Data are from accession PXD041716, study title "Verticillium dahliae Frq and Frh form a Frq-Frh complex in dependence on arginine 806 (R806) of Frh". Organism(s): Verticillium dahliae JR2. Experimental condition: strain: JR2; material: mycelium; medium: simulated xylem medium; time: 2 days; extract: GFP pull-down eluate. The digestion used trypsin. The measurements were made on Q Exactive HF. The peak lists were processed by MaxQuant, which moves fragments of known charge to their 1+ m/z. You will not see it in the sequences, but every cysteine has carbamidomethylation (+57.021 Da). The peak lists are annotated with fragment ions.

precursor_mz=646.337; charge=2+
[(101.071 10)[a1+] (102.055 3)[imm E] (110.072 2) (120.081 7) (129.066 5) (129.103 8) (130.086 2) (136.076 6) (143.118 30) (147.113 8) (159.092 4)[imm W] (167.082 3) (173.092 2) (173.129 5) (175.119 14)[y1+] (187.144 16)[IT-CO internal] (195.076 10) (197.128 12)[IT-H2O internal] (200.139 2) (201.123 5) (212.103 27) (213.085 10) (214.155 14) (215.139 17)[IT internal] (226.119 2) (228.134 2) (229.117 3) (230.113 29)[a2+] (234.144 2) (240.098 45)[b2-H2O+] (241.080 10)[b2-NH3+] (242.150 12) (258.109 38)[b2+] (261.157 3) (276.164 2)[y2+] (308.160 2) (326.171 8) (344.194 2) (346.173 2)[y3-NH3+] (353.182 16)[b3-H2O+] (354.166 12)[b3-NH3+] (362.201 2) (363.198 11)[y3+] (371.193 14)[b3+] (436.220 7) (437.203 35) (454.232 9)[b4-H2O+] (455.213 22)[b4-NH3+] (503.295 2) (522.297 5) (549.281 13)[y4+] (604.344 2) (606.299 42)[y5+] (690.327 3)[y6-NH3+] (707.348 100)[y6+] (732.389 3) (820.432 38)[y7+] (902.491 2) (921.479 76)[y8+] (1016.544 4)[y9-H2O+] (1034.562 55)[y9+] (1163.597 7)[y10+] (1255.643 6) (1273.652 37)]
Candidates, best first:
1) QEITITGWSTR (confidence 99%)
Mods: none; Backbone bonds with an ion: 10 of 10; Protein match: Mandelate racemase/muconate lactonizing enzyme C-terminal domain-containing protein (BJF96_g3014, A0A2J8F7A9); Residues: 3-13; Measured neutral mass: 1290.659 Da; Cleavage: one end was not made by the enzyme